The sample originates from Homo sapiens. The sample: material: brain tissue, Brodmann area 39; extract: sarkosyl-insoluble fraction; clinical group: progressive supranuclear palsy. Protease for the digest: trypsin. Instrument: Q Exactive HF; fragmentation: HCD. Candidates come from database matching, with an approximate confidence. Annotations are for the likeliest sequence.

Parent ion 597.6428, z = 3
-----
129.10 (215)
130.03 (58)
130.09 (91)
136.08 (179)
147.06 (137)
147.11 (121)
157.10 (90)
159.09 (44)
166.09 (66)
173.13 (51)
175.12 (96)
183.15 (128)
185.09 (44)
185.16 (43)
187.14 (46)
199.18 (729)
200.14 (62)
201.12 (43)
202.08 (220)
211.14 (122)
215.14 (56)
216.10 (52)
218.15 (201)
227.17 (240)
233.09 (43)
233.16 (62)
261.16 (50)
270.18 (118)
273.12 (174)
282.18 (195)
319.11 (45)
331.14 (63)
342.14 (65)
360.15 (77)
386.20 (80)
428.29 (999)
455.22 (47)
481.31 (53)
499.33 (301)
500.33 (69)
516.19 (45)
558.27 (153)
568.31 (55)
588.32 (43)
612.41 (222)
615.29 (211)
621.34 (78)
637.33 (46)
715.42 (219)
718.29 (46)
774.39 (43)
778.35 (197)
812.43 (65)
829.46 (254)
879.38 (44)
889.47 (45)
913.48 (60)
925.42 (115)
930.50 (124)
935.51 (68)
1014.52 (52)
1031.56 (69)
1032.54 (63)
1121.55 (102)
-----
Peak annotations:
147.11 → y(1) +K
218.15 → y(2) +A
428.29 → y(4) +PL
612.41 → y(6) +LA
715.42 → y(7) +C
829.46 → y(8) +N
930.50 → y(9) +T
1031.56 → y(10) +T
227.17 → b(2) +II
129.10 → y(1)-H2O
130.09 → y(1)-NH3
200.14 → y(2)-H2O
201.12 → y(2)-NH3
812.43 → y(8)-NH3
913.48 → y(9)-NH3
1014.52 → y(10)-NH3
568.31 → b(6)-H2O
199.18 → a(2)
183.15 → internal-PL-CO
202.08 → internal-SN
211.14 → internal-PL
216.10 → internal-TN
273.12 → internal-SNA
282.18 → internal-LAP
319.11 → internal-TNC
331.14 → internal-NCL
360.15 → internal-SNAS
386.20 → internal-ISNA
Top hit: IISNASC[Propionamide]TTNCLAPLAK
Match confidence: favoured, 75%